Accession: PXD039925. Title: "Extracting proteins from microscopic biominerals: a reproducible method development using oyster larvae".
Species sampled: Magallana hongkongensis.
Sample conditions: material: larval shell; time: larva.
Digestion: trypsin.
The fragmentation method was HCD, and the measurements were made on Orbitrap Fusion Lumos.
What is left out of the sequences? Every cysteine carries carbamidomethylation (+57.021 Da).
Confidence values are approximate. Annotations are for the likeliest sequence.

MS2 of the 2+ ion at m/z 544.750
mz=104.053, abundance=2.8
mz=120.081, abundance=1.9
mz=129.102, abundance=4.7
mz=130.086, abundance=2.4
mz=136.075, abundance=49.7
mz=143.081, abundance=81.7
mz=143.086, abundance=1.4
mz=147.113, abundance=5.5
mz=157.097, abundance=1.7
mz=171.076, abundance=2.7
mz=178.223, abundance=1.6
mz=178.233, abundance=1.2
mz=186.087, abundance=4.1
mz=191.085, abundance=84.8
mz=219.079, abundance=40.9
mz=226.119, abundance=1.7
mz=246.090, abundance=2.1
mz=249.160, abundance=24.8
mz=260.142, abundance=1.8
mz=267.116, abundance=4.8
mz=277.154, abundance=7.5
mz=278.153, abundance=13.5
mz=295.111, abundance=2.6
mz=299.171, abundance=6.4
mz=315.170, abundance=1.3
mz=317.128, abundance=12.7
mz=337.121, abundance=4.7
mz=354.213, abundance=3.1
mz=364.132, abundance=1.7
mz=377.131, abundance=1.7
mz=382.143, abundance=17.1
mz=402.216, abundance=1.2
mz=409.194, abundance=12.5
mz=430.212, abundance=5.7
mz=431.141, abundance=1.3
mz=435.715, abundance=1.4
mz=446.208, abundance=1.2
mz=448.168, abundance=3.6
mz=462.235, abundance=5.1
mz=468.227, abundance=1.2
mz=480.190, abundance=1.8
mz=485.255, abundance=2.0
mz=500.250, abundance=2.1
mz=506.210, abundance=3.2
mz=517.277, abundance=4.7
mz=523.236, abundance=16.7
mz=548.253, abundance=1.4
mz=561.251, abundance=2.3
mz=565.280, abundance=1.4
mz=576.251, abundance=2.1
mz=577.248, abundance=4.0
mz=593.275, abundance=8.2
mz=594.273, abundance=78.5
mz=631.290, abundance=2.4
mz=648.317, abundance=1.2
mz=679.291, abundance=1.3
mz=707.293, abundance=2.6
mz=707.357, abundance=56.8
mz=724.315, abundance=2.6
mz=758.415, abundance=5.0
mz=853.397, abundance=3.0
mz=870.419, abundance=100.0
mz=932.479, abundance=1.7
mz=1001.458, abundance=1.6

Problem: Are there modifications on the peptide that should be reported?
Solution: No modification to report.

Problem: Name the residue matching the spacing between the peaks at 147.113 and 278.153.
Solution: A gap of 131.040 fits methionine (M), residue mass 131.040.

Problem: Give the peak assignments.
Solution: 147.113 y(1) +K; 278.153 y(2) +M; 409.194 y(3) +M; 523.236 y(4) +N; 594.273 y(5) +A; 707.357 y(6) +I; 870.419 y(7) +Y; 435.715 y(7)++; 1001.458 y(8) +M; 219.079 b(2) +SM; 382.143 b(3) +Y; 129.102 y(1)-H2O; 130.086 y(1)-NH3; 260.142 y(2)-H2O; 506.210 y(4)-NH3; 577.248 y(5)-NH3; 853.397 y(7)-NH3; 364.132 b(3)-H2O; 548.253 b(5)-H2O; 191.085 a(2); 186.087 AN internal; 246.090 NM internal; 249.160 YI-CO internal; 267.116 MY-CO internal; 277.154 YI internal; 295.111 MY internal; 299.171 IAN internal; 317.128 ANM internal; 377.131 NMM internal; 430.212 IANM internal; 448.168 ANMM internal; 462.235 YIAN internal; 104.053 immonium M; 136.075 immonium Y

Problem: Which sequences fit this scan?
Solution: SMYIANMMK
Estimated confidence: secure

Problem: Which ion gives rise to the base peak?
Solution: The peak at m/z 870.419 comes from y(7), that is, the last 7 residues (YIANMMK), charge 1+.

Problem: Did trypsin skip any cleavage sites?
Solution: None.